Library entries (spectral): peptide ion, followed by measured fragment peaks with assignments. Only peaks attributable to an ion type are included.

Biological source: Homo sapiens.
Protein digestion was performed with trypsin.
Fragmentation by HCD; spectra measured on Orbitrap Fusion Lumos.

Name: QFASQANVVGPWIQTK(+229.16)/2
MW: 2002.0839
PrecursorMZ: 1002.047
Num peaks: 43
120.081 3 F immonium
159.091 4 W immonium
216.097 10 int SQ
230.170 22 tag ion
248.138 11 a2
258.124 6 b2-18
259.108 7 b2-17
269.126 4 int ASQ-18
276.134 8 b2
284.139 7 int PW
285.157 5 int ANV
287.134 8 int ASQ
329.162 7 b3-18
330.145 14 b3-17
341.158 6 int GPW
347.170 12 b3
358.173 4 int ASQA
376.276 22 y1
401.176 4 int SQAN
416.192 6 b4-18
417.178 11 b4-17
434.204 4 b4
454.246 4 int GPWI
477.323 30 y2
545.233 6 b5-17
587.366 4 y3-18
588.355 6 y3-17
605.383 43 y3
616.270 15 b6-17
718.467 26 y4
729.326 5 b7-18
730.323 7 b7-17
747.338 5 b7
828.393 7 b8-18
829.391 11 b8-17
904.552 7 y5
993.045 7 precursor-18(2+)
1040.614 4 y7-18
1058.619 100 y7
1157.687 49 y8
1256.759 10 y9
1370.797 13 y10
1441.846 9 y11
Posterior probability: 99%